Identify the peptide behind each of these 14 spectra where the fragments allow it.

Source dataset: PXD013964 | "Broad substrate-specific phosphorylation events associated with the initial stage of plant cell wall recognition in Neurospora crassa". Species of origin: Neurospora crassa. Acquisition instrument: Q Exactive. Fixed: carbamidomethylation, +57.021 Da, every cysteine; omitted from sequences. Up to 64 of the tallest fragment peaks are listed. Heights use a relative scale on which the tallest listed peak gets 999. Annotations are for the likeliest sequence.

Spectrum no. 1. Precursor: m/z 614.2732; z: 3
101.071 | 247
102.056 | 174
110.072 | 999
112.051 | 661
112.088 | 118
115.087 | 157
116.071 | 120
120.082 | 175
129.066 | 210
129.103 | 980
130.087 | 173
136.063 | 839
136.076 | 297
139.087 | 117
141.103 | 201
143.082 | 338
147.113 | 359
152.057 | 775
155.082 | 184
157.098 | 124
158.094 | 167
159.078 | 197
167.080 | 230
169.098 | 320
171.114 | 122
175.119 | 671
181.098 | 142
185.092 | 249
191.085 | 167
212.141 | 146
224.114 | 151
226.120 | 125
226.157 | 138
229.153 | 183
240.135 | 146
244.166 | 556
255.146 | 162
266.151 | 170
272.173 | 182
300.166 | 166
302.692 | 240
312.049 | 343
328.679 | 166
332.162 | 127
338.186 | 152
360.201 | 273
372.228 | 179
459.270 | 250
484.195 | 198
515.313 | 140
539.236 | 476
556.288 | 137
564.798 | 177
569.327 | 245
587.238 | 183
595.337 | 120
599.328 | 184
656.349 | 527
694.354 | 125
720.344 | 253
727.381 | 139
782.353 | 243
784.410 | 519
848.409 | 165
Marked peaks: none
Matches: no peptide assigned

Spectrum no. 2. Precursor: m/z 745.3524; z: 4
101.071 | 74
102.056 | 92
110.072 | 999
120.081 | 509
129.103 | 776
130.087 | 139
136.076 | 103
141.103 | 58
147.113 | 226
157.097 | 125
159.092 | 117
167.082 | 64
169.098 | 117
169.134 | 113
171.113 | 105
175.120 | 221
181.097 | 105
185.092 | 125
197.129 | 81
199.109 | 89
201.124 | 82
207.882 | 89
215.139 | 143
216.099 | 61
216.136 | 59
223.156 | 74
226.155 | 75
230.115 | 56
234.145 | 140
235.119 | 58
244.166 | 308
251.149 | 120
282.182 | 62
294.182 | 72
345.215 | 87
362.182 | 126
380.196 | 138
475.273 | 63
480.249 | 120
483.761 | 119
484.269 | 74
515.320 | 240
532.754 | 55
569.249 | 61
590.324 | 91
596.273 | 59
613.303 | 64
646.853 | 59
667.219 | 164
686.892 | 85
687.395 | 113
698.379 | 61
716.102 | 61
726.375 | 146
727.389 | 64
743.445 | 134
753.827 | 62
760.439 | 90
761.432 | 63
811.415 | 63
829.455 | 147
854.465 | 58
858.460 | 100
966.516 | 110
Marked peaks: none
Matches: no reliable match

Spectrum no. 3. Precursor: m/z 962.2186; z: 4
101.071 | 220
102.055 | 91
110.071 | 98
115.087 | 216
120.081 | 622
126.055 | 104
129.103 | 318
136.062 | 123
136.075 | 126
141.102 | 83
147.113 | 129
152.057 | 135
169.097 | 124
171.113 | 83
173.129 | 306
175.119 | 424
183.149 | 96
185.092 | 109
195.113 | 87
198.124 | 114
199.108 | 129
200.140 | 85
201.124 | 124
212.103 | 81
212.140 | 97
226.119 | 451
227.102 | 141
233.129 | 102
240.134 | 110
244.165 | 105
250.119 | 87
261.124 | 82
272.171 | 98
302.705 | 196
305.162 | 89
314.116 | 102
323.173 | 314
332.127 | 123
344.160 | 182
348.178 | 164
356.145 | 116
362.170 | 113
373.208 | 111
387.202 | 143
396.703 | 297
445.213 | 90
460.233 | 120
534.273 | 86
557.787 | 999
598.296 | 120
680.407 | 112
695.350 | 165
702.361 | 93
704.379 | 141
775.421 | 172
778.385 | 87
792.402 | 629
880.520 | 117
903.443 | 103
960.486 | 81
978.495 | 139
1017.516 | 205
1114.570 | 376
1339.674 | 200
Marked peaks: none
Matches: no reliable match

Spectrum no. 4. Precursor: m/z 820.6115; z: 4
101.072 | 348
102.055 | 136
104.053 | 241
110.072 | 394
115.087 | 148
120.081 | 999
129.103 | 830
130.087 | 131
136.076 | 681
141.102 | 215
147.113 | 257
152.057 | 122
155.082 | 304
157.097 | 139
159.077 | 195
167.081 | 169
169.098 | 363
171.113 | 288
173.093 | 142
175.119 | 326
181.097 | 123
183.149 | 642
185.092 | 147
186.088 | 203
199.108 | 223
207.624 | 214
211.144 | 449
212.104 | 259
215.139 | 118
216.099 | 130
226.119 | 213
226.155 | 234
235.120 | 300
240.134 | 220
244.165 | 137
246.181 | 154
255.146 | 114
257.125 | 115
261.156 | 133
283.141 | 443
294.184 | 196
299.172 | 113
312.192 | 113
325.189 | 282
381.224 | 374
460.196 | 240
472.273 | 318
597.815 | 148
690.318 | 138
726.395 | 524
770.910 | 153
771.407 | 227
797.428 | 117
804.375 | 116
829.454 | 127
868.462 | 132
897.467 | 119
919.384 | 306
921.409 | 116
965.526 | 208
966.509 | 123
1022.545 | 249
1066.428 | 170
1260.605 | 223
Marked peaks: none
Matches: unknown

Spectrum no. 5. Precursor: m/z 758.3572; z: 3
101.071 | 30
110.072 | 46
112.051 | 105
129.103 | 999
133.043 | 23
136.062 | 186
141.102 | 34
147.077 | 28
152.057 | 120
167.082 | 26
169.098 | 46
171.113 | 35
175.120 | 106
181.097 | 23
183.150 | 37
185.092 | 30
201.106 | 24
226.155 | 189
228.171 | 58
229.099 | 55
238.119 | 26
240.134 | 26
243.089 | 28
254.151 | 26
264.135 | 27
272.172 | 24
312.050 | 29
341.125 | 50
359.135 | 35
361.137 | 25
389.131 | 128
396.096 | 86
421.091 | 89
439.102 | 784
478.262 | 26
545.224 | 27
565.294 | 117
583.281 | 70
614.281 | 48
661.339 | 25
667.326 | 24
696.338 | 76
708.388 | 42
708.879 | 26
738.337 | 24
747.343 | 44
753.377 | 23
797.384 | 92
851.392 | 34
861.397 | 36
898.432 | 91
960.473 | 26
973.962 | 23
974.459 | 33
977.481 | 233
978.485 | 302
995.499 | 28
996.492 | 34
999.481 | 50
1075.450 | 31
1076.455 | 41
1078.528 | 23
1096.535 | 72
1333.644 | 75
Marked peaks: none
Matches: unidentified

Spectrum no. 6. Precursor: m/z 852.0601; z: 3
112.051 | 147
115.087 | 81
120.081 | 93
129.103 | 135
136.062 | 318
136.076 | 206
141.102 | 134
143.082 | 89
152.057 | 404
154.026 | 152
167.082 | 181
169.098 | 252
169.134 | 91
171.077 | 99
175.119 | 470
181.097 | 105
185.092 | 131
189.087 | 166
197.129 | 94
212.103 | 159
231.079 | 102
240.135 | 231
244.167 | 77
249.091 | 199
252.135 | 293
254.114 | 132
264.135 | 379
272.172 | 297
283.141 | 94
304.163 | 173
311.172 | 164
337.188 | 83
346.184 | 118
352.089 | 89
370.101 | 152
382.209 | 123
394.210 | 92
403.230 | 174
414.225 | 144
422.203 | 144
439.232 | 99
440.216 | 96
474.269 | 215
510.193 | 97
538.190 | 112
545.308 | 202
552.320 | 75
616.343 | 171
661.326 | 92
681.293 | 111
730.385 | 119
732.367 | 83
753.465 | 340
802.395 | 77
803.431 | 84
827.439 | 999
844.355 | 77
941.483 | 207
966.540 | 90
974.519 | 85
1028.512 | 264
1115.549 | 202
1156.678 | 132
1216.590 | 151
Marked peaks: none
Matches: no confident match

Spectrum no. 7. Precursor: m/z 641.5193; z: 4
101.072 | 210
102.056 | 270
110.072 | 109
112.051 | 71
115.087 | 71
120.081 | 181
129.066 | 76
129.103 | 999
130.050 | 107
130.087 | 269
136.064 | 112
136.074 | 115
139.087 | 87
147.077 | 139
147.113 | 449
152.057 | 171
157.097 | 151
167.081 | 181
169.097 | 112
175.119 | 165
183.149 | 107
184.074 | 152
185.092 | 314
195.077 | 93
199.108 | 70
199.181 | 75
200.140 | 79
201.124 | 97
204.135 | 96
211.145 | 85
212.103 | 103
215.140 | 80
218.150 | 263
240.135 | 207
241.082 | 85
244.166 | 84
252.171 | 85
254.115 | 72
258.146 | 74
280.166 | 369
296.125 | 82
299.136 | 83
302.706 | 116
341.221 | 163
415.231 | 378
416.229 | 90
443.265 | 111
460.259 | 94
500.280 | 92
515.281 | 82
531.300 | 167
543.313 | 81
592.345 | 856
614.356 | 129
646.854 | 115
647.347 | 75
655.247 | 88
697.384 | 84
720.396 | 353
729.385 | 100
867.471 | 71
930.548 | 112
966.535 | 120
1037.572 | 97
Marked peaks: none
Matches: unassigned

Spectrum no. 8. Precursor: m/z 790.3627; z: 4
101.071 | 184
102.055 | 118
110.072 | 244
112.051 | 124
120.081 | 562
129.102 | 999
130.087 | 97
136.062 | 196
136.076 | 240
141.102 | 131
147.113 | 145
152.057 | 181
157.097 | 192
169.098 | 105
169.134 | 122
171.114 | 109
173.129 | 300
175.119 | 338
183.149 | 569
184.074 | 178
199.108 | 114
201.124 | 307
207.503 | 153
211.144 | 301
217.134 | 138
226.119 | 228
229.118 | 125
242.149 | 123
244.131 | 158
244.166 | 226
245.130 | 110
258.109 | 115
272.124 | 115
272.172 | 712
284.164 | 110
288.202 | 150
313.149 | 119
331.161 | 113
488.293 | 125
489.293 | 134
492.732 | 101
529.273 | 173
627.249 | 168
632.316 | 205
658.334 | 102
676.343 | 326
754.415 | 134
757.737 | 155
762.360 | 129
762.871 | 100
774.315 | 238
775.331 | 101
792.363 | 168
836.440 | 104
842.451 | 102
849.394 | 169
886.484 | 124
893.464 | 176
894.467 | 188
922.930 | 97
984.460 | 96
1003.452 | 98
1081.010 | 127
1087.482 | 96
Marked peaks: none
Matches: none found

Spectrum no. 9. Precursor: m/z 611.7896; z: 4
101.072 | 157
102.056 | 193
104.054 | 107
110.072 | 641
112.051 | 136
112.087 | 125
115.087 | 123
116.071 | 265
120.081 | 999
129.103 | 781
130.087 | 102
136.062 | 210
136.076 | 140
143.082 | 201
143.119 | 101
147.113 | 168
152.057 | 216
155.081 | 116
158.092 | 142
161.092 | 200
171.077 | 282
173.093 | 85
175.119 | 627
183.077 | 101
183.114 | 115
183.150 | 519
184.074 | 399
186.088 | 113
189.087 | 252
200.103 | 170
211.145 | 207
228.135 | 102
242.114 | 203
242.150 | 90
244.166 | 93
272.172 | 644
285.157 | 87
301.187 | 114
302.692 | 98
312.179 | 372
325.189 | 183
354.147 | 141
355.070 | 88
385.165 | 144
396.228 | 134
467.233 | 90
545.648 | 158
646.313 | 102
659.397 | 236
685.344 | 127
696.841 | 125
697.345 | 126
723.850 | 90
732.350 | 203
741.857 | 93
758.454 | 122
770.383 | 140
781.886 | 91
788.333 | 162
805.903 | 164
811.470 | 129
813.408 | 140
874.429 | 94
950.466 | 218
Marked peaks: none
Matches: no reliable match

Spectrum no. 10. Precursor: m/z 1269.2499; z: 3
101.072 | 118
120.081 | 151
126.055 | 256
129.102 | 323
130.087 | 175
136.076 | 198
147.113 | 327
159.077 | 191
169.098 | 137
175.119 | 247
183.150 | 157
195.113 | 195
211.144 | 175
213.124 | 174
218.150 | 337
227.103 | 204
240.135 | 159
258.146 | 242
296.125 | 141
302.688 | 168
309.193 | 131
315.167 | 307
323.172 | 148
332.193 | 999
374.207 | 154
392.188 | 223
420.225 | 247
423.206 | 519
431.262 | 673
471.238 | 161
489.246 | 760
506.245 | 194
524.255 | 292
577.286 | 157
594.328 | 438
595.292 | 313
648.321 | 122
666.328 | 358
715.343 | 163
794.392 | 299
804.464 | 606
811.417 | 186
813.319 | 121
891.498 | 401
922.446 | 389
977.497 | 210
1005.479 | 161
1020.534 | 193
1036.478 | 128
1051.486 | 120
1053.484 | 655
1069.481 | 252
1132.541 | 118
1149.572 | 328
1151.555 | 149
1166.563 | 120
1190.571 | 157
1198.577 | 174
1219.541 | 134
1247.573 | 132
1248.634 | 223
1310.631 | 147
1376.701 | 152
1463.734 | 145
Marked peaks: none
Matches: unassigned

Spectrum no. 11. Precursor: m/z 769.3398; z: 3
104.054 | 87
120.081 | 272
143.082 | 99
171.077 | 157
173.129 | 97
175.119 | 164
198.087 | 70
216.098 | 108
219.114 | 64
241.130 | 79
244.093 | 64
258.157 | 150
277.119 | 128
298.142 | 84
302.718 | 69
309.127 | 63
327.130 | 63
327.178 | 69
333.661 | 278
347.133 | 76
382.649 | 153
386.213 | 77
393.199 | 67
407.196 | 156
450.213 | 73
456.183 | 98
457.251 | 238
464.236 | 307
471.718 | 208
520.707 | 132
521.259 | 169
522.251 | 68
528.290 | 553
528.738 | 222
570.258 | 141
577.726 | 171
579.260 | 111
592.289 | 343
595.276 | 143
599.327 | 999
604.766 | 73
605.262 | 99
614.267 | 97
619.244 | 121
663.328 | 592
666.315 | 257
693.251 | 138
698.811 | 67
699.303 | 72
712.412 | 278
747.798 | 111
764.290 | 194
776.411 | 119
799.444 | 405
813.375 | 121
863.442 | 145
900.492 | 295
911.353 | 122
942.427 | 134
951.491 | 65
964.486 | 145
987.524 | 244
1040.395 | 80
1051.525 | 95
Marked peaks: 175.119: y(1), 450.213: y(3), 521.259: y(4), 592.289: y(5), 663.328: y(6), 776.411: y(7), 863.442: y(8), 964.486: y(9), 1051.525: y(10), 258.157: b(2), 693.251: b(5), 347.133: b(5)^2, 764.290: b(6), 382.649: b(6)^2, 911.353: b(7), 456.183: b(7)^2, 1040.395: b(8), 520.707: b(8)^2, 577.726: b(9)^2, 386.213: y(3)-CH4SO, 457.251: y(4)-CH4SO, 528.290: y(5)-CH4SO, 599.327: y(6)-CH4SO, 712.412: y(7)-CH4SO, 799.444: y(8)-CH4SO, 900.492: y(9)-CH4SO, 987.524: y(10)-CH4SO, 241.130: b(2)-NH3, 327.178: b(3)-H3PO4, 464.236: b(4)-H3PO4, 595.276: b(5)-H3PO4, 298.142: b(5)-H3PO4^2, 666.315: b(6)-H3PO4, 333.661: b(6)-H3PO4^2, 813.375: b(7)-H3PO4, 407.196: b(7)-H3PO4^2, 942.427: b(8)-H3PO4, 471.718: b(8)-H3PO4^2, 528.738: b(9)-H3PO4^2, 579.260: b(10)-H3PO4^2, 619.244: b(10)-H2O^2, 143.082: internal AA, 198.087: internal NT-H2O, 216.098: internal NT, 219.114: internal AF, 244.093: internal EN, 277.119: internal FE, 104.054: imm. M, 120.081: imm. F
Matches: {"TRS[Phospho]HMAFENTSTSIAAAQM[Oxidation]R": "98%"}
Chemical formula: C90H149N30O35PS2
Mass error: -0.2 ppm

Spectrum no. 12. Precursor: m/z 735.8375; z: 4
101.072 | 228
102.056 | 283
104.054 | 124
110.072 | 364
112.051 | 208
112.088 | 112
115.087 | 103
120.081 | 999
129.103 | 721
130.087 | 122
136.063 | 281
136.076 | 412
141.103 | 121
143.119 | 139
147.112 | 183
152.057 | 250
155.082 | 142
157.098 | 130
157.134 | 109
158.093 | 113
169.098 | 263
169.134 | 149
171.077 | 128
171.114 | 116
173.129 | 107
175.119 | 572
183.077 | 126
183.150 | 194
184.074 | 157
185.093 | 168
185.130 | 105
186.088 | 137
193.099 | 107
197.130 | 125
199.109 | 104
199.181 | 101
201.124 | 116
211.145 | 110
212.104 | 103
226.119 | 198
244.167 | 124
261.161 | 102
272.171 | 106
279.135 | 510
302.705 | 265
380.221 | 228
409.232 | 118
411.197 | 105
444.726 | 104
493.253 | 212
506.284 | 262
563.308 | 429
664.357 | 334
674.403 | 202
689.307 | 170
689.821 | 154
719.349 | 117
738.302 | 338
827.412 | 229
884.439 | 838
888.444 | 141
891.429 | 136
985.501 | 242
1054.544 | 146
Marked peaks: none
Matches: no peptide assigned

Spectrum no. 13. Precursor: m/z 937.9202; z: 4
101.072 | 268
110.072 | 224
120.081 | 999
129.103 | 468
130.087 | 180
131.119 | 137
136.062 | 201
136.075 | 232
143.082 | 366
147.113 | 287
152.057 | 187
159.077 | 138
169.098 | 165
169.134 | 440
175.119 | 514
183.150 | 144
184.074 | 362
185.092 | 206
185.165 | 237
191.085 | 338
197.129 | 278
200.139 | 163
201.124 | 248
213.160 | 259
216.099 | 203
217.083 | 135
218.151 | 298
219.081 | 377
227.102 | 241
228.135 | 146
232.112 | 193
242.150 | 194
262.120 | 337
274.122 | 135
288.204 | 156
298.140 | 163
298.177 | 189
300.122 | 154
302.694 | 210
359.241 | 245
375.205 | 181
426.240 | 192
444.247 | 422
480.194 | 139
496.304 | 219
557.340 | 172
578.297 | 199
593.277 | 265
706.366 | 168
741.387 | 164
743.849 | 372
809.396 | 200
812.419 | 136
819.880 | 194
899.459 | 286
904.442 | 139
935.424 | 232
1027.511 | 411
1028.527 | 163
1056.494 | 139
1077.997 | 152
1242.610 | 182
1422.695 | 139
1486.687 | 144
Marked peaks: none
Matches: unidentified

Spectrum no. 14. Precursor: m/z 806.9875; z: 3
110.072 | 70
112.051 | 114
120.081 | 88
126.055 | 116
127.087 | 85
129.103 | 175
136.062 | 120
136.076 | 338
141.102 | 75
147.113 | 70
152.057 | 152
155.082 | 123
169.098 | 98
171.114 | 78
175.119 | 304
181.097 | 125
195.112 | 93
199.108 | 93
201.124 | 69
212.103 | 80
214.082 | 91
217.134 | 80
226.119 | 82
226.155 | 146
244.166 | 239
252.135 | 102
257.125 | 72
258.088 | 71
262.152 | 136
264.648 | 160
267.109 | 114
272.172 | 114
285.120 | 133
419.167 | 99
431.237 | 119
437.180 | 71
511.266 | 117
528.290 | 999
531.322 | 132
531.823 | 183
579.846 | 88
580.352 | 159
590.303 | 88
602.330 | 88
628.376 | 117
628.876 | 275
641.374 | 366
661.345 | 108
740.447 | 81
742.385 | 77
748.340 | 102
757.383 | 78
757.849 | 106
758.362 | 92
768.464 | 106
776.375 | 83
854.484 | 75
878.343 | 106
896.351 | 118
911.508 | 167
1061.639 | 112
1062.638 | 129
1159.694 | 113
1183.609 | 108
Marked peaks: none
Matches: not identified